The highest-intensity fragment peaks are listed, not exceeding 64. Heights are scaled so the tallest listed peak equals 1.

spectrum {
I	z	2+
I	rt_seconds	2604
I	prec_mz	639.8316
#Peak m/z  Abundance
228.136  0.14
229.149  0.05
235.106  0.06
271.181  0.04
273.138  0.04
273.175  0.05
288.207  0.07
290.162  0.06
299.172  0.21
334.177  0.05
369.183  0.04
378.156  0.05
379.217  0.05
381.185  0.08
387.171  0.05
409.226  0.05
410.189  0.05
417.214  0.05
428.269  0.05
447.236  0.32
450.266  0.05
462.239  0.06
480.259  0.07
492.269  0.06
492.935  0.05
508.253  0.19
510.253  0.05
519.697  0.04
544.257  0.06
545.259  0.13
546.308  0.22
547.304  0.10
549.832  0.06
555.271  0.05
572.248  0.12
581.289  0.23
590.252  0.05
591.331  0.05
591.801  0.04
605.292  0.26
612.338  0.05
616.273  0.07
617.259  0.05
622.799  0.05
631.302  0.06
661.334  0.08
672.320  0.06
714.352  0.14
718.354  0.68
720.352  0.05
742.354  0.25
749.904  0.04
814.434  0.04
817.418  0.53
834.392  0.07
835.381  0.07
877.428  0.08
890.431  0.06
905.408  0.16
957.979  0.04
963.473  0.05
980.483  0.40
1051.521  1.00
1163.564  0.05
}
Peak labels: 228.14 b_2, 271.18 a_3, 299.17 b_3, 334.18 internal-AYV, 447.24 y_3, 462.24 b_4, 546.31 y_4, 581.29 y_10-H2O^2+, 631.30 precursor-NH3^2+, 661.33 y_5, 718.35 y_6, 817.42 y_7, 963.47 y_8-NH3, 980.48 y_8, 1051.52 y_9
Proposed sequence: VQAYVGDVHYK
Match confidence: confident, 99%
Modifications: none
Chemical formula: C59H87N15O17
Mass error: +6.4 ppm
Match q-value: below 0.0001
Protein match: Plasma membrane calcium-transporting ATPase 2 (ATP2B2, Q01814)
Location: 512-522
Precursor neutral mass: 1277.649 Da
Cleavage: one end was not made by the enzyme
Order not fixed by the main ion series: V1-Q2, H9-K11

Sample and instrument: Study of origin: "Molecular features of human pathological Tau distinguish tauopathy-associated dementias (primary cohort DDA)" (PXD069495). Organism(s): Homo sapiens. The sample: material: cerebral cortex; clinical group: Alzheimer disease; extract: sarkosyl-insoluble fraction. Cleavage enzyme: trypsin. Instrument of acquisition: timsTOF Pro.